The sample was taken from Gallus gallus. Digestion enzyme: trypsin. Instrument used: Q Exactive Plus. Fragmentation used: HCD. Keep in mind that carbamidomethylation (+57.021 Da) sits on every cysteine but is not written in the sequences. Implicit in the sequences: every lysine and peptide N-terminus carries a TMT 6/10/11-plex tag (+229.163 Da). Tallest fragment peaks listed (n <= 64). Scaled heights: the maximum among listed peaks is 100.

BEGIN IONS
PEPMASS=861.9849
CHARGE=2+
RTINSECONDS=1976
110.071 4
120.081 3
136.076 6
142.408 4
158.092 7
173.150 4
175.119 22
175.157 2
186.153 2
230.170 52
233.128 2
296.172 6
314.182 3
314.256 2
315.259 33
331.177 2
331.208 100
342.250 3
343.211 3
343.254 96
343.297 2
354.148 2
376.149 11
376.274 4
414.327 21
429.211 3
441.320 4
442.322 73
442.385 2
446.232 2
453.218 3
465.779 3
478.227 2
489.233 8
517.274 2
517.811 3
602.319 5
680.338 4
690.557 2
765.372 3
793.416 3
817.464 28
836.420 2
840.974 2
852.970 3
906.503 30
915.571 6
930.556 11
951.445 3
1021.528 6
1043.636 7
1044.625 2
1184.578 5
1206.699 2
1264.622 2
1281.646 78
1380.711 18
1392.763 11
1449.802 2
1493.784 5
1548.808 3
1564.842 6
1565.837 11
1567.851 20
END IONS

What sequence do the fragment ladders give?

For the precursor at m/z 861.9849 in charge state 2+, the neutral mass is 1721.955 Da.

y series | from C-terminus | start H2O + H+ (19.018):
y1 175.119: +156.101 = R
y? 331.208: +156.089 = a mass that would fit R, or G + V
y? 446.232: +115.024 = D
y? 517.274: +71.042 = A
y? 680.338: +163.064 = Y
y? 793.416: +113.078 = L/I
y? 906.503: +113.087 = L/I
y? 1021.528: +115.025 = D
y? 1184.578: +163.050 = Y
y? 1281.646: +97.068 = P
y? 1380.711: +99.065 = V
Subtracting the last y ion from MH+: 342.25 = L/I with the terminal +229.16

Take a proton (1.007) as the start and read the b series from the N-terminus:
b1 343.254: +342.247 = L/I with the terminal +229.16
b2 442.322: +99.068 = V
b? 817.464: +375.142 = an unresolved gap
b? 930.556: +113.092 = L/I
b? 1043.636: +113.080 = L/I
b? 1206.699: +163.063 = Y
b? 1392.763: +186.064 = a mass that would fit W, or A + D, or E + G
b? 1449.802: +57.039 = G
The gap from the last b ion to the whole peptide (MH+, less water) is 255.15, which corresponds to a mass that would fit R + V

From b 1449.802, y 175.119 and the neutral mass: 99.05 = V

The matched peptide reads LVPYDLLYADGVR and has a calculated mass of 1721.956 Da. Caveat: nothing in these steps tells L from I.

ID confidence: firm, 99%
Interpreted peaks:
- imm(Y), 136.08
- y1-NH3, 158.09
- y1, 175.12
- tag ion, 230.17
- y3-NH3, 314.18
- a1, 315.26
- y3, 331.21
- b1, 343.25
- PYD internal, 376.15
- a2, 414.33
- y4-NH3, 429.21
- b2, 442.32
- y4, 446.23
- PYDL internal, 489.23
- y5, 517.27
- PYDLL internal, 602.32
- y6, 680.34
- y7, 793.42
- b5, 817.46
- prec-H2O²⁺, 852.97
- y8, 906.50
- b6, 930.56
- y9, 1021.53
- b7, 1043.64
- y10, 1184.58
- b8, 1206.70
- y11-NH3, 1264.62
- y11, 1281.65
- y12, 1380.71
- b10, 1392.76
- b11, 1449.80